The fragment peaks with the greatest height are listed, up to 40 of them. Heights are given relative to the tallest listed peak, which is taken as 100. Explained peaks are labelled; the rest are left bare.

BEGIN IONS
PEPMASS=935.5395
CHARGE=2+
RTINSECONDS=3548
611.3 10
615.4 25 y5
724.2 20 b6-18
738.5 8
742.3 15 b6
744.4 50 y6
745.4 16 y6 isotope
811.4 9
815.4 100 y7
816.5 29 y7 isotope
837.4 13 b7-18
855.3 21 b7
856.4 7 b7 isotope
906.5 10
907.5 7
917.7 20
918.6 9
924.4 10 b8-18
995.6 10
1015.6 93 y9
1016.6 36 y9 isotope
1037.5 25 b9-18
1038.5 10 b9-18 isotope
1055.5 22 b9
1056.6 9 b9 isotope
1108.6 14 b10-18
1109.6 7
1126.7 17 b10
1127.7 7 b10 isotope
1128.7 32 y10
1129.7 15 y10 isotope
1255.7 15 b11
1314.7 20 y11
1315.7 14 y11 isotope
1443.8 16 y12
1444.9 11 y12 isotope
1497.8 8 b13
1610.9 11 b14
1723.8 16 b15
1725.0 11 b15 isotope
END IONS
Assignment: LSLLEE[Carbamidomethyl]LSLAENQLLK
Reliability: moderate

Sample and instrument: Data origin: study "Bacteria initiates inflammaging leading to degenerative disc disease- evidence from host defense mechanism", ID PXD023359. Source organism: Homo sapiens. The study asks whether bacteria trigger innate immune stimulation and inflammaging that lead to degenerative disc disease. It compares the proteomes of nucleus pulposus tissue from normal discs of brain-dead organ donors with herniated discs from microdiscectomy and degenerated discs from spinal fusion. The protease used was trypsin. Fragment spectra were generated by CID and measured on LTQ Orbitrap Velos. Low-resolution MS/MS; allow 0.5 m/z on fragment masses.